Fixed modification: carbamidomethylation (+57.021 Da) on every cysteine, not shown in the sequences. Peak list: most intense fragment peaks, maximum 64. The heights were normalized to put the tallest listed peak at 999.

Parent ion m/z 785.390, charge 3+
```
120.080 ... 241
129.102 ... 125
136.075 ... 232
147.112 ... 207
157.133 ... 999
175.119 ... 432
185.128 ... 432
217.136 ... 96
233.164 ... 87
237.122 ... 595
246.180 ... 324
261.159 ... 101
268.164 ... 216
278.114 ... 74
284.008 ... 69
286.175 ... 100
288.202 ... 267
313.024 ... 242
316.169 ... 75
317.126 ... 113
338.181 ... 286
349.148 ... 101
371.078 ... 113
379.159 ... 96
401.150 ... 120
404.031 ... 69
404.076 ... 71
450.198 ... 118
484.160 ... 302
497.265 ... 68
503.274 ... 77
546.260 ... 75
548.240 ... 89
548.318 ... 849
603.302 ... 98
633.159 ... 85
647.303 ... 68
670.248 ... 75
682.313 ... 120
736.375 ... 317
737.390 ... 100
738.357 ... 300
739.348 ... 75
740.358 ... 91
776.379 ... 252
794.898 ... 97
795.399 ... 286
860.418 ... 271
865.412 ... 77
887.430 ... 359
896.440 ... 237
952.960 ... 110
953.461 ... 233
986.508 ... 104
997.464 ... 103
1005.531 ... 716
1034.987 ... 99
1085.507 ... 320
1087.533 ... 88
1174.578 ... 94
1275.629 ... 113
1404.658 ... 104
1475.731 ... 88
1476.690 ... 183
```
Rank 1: AITYN(deam)AMLAETSTVFHQNDVK
Certainty: 45%
Other candidates: AITYNAMLAETSTVFHQNDVK with an M+1 precursor - 40%
The 1 Da shift has two readings: isotope or deamidation.
Source protein: Transmembrane protein 70, mitochondrial (TMEM70, Q9BUB7); Protein's organism: Homo sapiens; Neutral mass: 2353.148 Da
Assigned peaks (top candidate): 147.11 -> y1, 246.18 -> y2, 603.30 -> y5, 740.36 -> y6, 887.43 -> y7, 986.51 -> y8, 1087.53 -> y9, 1174.58 -> y10, 1275.63 -> y11, 1404.66 -> y12, 1475.73 -> y13, 738.36 -> y13(2+), 794.90 -> y14(2+), 860.42 -> y15(2+), 953.46 -> y17(2+), 1034.99 -> y18(2+), 1085.51 -> y19(2+), 185.13 -> b2, 286.18 -> b3, 997.46 -> b18(2+), 129.10 -> y1-H2O, 268.16 -> b3-H2O, 546.26 -> b5-H2O, 157.13 -> a2, 316.17 -> int. AML, 120.08 -> immonium F, 136.08 -> immonium Y

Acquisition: Species sampled: Homo sapiens. Proteins were cut into peptides with trypsin. Fragmentation technique: HCD.